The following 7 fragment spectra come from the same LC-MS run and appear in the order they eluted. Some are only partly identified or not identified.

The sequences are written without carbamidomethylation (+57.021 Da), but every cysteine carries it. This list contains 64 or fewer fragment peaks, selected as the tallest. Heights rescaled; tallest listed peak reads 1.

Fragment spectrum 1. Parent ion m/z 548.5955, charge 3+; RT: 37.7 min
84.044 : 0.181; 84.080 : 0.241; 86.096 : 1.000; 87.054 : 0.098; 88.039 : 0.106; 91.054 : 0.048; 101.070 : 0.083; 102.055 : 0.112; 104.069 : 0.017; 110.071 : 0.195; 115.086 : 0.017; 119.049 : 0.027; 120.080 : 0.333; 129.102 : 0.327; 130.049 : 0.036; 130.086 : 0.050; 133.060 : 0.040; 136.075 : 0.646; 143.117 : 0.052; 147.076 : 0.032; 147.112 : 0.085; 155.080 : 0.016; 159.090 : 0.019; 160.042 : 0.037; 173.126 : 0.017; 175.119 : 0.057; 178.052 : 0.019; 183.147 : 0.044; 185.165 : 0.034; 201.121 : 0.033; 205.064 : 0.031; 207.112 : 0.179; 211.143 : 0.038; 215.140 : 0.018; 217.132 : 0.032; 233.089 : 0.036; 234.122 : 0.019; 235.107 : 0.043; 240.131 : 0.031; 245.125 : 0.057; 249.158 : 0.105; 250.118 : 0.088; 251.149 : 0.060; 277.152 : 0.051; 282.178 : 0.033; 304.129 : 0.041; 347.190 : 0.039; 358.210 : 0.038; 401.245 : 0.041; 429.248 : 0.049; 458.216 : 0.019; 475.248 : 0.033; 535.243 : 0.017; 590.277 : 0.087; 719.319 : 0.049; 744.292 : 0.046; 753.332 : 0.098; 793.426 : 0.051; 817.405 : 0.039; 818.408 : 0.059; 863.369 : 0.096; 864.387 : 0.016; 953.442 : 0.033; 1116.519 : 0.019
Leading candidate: NYLHYSLYDQAEK
Est. probability: 99%
Modifications: none
Calculated monoisotopic mass: 1642.7627 Da
Fragment assignments:
84.044 immonium E-18
84.080 immonium K-17
86.096 immonium L/I
87.054 a1
88.039 immonium D
101.070 immonium Q
102.055 immonium E
110.071 immonium H
129.102 y1-18
130.086 y1-17
136.075 immonium Y
147.112 y1
173.126 int SL-28
201.121 int SL
249.158 int YL-28
250.118 a2
251.149 int LH
277.152 int YL
347.190 y3
458.216 y4-17
475.248 y4
590.277 y5
753.332 y6
953.442 y8
1116.519 y9

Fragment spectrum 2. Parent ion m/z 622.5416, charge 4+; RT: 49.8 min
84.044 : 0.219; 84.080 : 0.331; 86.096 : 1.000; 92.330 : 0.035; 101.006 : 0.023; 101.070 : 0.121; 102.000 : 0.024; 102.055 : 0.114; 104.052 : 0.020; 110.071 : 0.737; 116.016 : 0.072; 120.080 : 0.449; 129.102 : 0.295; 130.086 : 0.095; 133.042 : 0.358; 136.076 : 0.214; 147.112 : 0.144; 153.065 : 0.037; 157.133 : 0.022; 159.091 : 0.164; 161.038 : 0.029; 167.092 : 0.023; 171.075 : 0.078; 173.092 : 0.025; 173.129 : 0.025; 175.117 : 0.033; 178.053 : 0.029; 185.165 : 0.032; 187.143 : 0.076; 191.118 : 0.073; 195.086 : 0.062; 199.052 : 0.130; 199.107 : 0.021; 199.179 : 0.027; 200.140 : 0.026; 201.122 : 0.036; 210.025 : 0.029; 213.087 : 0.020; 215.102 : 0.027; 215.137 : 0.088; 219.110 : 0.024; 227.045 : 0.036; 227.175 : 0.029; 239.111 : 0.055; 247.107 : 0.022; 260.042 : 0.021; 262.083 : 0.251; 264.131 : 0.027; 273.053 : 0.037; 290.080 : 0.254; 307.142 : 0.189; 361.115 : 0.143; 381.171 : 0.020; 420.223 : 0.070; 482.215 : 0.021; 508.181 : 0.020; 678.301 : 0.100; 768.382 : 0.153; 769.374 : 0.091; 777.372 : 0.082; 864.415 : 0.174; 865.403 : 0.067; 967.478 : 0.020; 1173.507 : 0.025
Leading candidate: CEAFGWHTIIVDGHSVEELCK
Est. probability: 99%
Modifications: only the fixed ones
Calculated monoisotopic mass: 2486.1359 Da
Fragment assignments:
84.044 immonium E-18
84.080 immonium K-17
86.096 immonium L/I
102.055 immonium E
110.071 immonium H
120.080 immonium F
129.102 y1-18
130.086 y1-17
133.042 a1
147.112 y1
159.091 immonium W
167.092 int GH-28
187.143 int TI-28
191.118 int AF-28
195.086 int GH
199.179 int II-28
215.102 int VD
215.137 int TI
219.110 int AF
227.175 int II
239.111 int HT
262.083 a2
290.080 b2
307.142 y2
361.115 b3
420.223 y3
508.181 b4
678.301 y5
777.372 y6
864.415 y7
1173.507 y10

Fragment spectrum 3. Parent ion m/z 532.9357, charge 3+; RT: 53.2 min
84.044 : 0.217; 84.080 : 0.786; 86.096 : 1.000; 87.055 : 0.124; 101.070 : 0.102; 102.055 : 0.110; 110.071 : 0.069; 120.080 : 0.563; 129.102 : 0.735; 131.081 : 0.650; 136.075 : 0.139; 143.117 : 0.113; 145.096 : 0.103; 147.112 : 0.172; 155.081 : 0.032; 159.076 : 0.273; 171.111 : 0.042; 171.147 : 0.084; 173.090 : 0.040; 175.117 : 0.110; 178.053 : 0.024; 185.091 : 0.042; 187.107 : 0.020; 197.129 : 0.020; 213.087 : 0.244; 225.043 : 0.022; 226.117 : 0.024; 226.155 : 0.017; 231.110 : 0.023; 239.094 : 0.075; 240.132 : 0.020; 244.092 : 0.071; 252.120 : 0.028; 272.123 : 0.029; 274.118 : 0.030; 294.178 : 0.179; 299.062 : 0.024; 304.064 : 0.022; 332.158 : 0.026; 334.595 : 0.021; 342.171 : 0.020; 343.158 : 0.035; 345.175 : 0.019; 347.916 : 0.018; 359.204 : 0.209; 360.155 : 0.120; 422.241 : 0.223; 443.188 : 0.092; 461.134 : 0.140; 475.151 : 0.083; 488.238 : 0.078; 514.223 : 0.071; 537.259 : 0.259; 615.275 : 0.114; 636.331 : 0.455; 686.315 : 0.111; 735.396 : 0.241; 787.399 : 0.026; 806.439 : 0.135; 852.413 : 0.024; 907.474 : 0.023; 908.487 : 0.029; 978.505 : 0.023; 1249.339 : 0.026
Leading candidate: SAPDFTATAVVDGAFK
Est. probability: 99%
Modifications: none
Calculated monoisotopic mass: 1595.7831 Da
Fragment assignments:
84.080 immonium K-17
120.080 immonium F
129.102 y1-18
131.081 a2
147.112 y1
159.076 b2
244.092 int DGA
272.123 int VDG
294.178 y2
343.158 int VDGA
345.175 int TATA
359.204 y7-18(2+)
360.155 int PDF
422.241 y4
537.259 y5
636.331 y6
735.396 y7
806.439 y8
907.474 y9
978.505 y10

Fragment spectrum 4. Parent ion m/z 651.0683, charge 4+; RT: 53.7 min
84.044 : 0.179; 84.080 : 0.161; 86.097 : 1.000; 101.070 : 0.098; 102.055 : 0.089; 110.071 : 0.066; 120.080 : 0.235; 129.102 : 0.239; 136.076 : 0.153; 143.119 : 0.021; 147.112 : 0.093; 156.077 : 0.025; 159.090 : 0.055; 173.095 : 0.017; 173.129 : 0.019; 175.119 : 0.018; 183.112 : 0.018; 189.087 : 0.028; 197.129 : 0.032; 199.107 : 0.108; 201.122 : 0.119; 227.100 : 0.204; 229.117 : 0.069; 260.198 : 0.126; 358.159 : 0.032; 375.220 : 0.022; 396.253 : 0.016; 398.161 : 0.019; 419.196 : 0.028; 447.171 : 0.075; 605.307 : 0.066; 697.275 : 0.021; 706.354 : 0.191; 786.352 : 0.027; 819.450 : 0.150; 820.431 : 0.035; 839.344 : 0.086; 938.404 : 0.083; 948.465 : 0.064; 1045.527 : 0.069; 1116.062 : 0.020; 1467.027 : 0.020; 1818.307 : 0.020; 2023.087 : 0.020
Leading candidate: DTSNHFHVFVGDLSPEITTEDIK
Est. probability: 90%
Modifications: none
Calculated monoisotopic mass: 2600.2395 Da
Fragment assignments:
84.044 immonium E-18
84.080 immonium K-17
86.097 immonium L/I
102.055 immonium E
110.071 immonium H
120.080 immonium F
129.102 y1-18
147.112 y1
183.112 int LS-18
189.087 a2
199.107 int PE-28
201.122 int LS
227.100 int PE
229.117 int DL
260.198 y2
358.159 int EDI
375.220 y3
447.171 int TTED
605.307 y5
706.354 y6
819.450 y7
839.344 b7
938.404 b8
948.465 b17(2+)
1045.527 y9

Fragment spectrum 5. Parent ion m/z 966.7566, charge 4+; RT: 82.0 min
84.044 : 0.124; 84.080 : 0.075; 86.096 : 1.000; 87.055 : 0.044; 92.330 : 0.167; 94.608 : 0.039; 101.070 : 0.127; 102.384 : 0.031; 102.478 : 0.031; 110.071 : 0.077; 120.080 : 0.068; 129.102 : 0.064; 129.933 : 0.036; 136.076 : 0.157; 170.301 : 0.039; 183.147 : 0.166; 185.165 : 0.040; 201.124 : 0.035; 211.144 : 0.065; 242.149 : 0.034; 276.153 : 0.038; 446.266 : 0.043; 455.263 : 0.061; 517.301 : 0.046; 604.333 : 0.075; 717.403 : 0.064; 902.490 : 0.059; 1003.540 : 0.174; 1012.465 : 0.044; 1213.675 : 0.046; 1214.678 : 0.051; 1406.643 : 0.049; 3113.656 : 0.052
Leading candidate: GLQGVGPGCTDETLLSAIASALHTSTLPITGQLSAAVEK
Est. probability: 60%
Fragment assignments:
84.044 immonium E-18
84.080 immonium K-17
86.096 immonium L/I
101.070 immonium Q
110.071 immonium H
129.102 y1-18
183.147 int LP-28
201.124 int LS
211.144 int LP
242.149 int LQ
276.153 y2
446.266 y4
455.263 b5
517.301 y5
604.333 y6
717.403 y7
902.490 y9
1003.540 y10
1213.675 y12
1214.678 y12 iso1

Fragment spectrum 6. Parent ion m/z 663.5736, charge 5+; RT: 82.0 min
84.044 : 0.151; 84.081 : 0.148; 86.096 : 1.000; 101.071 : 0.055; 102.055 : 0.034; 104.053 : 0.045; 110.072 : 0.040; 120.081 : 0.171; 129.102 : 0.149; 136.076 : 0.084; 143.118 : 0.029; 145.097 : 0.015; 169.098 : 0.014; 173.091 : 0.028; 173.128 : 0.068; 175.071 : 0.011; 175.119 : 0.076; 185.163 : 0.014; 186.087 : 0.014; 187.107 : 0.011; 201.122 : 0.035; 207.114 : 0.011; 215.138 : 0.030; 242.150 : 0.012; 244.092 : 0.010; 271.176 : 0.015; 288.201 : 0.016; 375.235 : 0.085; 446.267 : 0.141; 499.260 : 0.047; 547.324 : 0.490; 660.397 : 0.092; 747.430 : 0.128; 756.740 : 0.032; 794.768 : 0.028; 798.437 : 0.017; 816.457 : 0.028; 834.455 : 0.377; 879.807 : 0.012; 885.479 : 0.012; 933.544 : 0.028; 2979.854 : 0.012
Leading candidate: RNLDIERPTYTNLNRLIGQIVSSITASLR
Est. probability: 90%
Modifications: none
Calculated monoisotopic mass: 3312.8266 Da
Fragment assignments:
84.044 immonium E-18
86.096 immonium L/I
101.071 immonium Q
102.055 immonium E
136.076 immonium Y
145.097 int TA-28
169.098 int VS-18
173.091 int TA
173.128 int SI-28
175.071 int SS
175.119 y1
186.087 int GQ
187.107 int VS
201.122 int SI
215.138 int IT
242.150 int QI
271.176 y2-17
288.201 y2
375.235 y3
446.267 y4
499.260 b4
547.324 y5
660.397 y6
747.430 y7
756.740 b19(3+)
816.457 y8-18
834.455 y8
885.479 b23(3+)
933.544 y9

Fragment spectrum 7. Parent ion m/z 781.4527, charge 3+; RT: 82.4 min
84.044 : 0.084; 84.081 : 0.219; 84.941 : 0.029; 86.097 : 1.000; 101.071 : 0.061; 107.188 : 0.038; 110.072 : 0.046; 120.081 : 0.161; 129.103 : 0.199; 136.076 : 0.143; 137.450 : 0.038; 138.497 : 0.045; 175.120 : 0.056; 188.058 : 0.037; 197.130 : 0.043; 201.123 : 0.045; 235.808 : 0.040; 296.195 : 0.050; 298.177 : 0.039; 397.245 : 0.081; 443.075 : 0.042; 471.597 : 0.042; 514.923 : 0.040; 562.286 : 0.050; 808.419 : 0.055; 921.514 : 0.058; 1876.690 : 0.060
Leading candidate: no reliable match

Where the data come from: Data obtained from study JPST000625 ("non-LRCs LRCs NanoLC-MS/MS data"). organism=Mus musculus. Proteome comparison of slowly dividing versus rapidly dividing embryonic neural progenitor cells from mouse lateral ganglionic eminence. H2B-GFP label retention after a single doxycycline pulse at E9.5 was used to sort CD133+CD24– progenitors at E17.5 into GFP++ (slowly dividing), GFP+ and GFP– (rapidly dividing) fractions. Recorded for this sample: material: neural progenitor cells (CD133+CD24–), lateral ganglionic eminence; genotype: Tet-on H2B-GFP transgenic; treatment: doxycycline pulse at E9.5; time: embryonic day 17.5. The proteins underwent trypsin digestion. Which instrument? Q Exactive.